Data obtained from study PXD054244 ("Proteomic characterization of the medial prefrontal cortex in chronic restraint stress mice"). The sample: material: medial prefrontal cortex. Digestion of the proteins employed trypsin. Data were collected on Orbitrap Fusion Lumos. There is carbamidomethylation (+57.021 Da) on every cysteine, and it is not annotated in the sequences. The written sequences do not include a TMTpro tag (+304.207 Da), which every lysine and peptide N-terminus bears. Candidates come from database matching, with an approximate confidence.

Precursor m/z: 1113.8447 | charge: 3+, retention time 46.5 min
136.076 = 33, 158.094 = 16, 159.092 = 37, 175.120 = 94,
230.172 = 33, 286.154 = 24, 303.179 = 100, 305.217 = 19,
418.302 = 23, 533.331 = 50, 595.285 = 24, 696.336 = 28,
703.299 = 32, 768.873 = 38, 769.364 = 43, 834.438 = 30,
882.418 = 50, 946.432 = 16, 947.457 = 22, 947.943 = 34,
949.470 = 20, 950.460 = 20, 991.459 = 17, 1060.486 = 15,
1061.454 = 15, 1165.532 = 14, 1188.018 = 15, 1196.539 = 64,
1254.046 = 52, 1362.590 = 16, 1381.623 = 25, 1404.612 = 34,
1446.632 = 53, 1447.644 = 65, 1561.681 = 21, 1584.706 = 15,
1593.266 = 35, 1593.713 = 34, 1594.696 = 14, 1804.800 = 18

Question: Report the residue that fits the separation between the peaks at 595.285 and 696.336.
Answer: Gap 101.051: threonine (T), residue mass 101.048.

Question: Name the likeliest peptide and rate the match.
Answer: LDWDDRTTNDLEDSYGQEWTYEQR 0.99

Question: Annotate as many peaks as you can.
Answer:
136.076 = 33 Y immonium, 158.094 = 16 y1-17, 159.092 = 37 W immonium, 175.120 = 94 y1,
230.172 = 33 n/a, 286.154 = 24 y2-17, 303.179 = 100 y2, 305.217 = 19 cleaved tag,
418.302 = 23 b1, 533.331 = 50 b2, 595.285 = 24 y4, 696.336 = 28 y5,
703.299 = 32 n/a, 768.873 = 38 b10^2, 769.364 = 43 n/a, 834.438 = 30 b4,
882.418 = 50 y6, 946.432 = 16 n/a, 947.457 = 22 b13^2, 947.943 = 34 n/a,
949.470 = 20 b5, 950.460 = 20 n/a, 991.459 = 17 n/a, 1060.486 = 15 n/a,
1061.454 = 15 n/a, 1165.532 = 14 n/a, 1188.018 = 15 n/a, 1196.539 = 64 y9,
1254.046 = 52 n/a, 1362.590 = 16 n/a, 1381.623 = 25 n/a, 1404.612 = 34 n/a,
1446.632 = 53 y11, 1447.644 = 65 y11 M+1, 1561.681 = 21 y12, 1584.706 = 15 n/a,
1593.266 = 35 n/a, 1593.713 = 34 n/a, 1594.696 = 14 n/a, 1804.800 = 18 n/a